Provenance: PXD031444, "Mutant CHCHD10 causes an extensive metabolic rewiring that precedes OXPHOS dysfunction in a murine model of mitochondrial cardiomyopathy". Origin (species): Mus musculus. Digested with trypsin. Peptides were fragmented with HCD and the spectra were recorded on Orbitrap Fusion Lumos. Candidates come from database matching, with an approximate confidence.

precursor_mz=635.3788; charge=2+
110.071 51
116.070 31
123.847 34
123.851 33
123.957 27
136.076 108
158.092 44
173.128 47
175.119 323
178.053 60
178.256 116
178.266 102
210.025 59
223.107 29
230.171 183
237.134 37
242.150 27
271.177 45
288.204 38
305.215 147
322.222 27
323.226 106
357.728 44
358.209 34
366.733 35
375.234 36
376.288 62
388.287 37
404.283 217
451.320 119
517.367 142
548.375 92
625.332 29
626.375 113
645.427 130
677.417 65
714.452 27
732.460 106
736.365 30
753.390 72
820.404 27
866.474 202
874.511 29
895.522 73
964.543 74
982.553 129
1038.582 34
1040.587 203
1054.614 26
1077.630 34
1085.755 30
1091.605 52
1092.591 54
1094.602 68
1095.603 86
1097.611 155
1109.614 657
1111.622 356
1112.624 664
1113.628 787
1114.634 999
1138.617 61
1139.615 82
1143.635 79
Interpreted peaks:
y1: 175.119
b1: 404.283
y7: 866.474
tag ion: 305.215
b2: 517.367
b3: 645.427
b6: 982.553
precursor-H2O 2+: 626.375
imm(Y): 136.076
b4: 732.460
b6-H2O: 964.543
b5: 895.522
y6: 753.390
a1: 376.288
y2-NH3: 271.177
y1-NH3: 158.092
y2: 288.204
y3: 375.234
b7-H2O: 1077.630
y3-NH3: 358.209
y6-NH3: 736.365
y5: 625.332
b4-H2O: 714.452
Best match: [TMTpro]-VIQSYSIR (confident)
Modifications: a TMTpro tag on the N-terminus
Mass error: +1.4 ppm
Bond coverage: 7 of 7
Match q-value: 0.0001
Source protein: Alpha-actinin-2 (Actn2, Q9JI91)
Residues: 585-592
Precursor neutral mass: 1268.743 Da
Order not fixed by the main ion series: none